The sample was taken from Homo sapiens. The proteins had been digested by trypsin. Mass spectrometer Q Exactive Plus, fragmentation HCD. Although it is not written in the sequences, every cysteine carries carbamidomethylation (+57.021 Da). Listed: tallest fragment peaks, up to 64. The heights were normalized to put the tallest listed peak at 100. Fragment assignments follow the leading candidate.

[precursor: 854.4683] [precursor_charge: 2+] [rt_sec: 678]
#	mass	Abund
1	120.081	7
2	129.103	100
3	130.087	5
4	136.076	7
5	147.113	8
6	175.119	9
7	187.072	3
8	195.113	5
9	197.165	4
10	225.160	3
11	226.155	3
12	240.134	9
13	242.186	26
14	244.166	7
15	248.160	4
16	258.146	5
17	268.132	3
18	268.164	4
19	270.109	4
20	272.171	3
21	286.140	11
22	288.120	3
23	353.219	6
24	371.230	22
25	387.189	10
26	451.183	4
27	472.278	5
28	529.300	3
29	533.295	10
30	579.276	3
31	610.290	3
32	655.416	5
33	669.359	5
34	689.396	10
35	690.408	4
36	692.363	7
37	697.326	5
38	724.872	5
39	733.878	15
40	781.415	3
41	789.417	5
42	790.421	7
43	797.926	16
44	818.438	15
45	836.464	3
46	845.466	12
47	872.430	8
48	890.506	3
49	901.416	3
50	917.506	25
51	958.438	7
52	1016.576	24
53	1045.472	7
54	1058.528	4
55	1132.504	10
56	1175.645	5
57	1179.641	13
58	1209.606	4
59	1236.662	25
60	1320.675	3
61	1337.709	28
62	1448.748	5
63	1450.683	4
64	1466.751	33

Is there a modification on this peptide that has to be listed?
Modifications to report: none.

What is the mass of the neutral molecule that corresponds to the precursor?
Result 1706.922 Da; calc: (m/z − 1.00728) × 2.

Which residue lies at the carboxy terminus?
Lysine, i.e. K.

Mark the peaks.
147.113  y1 +K
248.160  y2 +T
533.295  y5 +PST
689.396  y6 +R
818.438  y7 +E
917.506  y8 +V
1016.576  y9 +V
1179.641  y10 +Y
1236.662  y11 +G
1337.709  y12 +T
669.359  y12++
1466.751  y13 +E
733.878  y13++
797.926  y14++ +K
242.186  b2 +LK
371.230  b3 +E
472.278  b4 +T
529.300  b5 +G
692.363  b6 +Y
890.506  b8 +VV
1175.645  b10 +ER
781.415  b14++
129.103  y1-H2O
130.087  y1-NH3
1320.675  y12-NH3
1448.748  y13-H2O
724.872  y13-H2O++
789.417  y14-NH3++
225.160  b2-NH3
353.219  b3-H2O
845.466  precursor-H2O++
240.134  internal KE-H2O
258.146  internal KE
268.132  internal PST-H2O
270.109  internal ETG-H2O
286.140  internal PST
288.120  internal ETG
387.189  internal PSTT
451.183  internal ETGY
136.076  immonium Y

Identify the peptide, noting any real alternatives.
LKETGYVVERPSTTK
Confidence: high, 99%